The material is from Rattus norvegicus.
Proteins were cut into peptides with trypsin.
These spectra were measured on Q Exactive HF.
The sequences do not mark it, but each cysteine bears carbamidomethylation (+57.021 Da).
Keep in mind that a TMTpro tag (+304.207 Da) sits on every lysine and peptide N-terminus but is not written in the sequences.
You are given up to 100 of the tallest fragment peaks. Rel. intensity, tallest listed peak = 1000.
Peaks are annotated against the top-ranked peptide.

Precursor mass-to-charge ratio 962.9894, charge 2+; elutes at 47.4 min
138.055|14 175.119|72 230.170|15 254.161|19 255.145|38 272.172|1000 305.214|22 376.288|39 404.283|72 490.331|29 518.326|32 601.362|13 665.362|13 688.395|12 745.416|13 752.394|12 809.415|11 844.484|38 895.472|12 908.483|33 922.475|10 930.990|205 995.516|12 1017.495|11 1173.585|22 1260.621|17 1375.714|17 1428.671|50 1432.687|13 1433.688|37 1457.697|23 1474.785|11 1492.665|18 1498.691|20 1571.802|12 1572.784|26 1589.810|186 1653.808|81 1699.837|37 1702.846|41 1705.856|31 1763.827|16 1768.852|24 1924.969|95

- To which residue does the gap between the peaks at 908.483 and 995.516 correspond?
  Observed difference: 87.033. Matching residue: serine (S). Residue mass: 87.032.

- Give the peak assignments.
  175.119,y1
272.172,y2
1017.495,y10
1173.585,y12
1260.621,y13
404.283,b1
518.326,b2
665.362,b3
752.394,b4
809.415,b5
908.483,b6
995.516,b7
1653.808,b14
254.161,y2-H2O
255.145,y2-NH3
1457.697,y15-CH4SO
601.362,b3-CH4SO
688.395,b4-CH4SO
745.416,b5-CH4SO
844.484,b6-CH4SO
1375.714,b12-CH4SO
1474.785,b13-CH4SO
1589.810,b14-CH4SO
376.288,a1
490.331,a2
930.990,prec-CH4SO²⁺
1924.969,prec
305.214,cleaved tag

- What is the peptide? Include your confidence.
  VNM[Oxidation]SGVSSSNGVVDPR
Estimated probability: 99%

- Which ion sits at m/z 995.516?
  That peak, m/z 995.516, is b7: the first 7 residues (VNMSGVS), charge 1+.

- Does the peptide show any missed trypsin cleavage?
  No missed cleavages.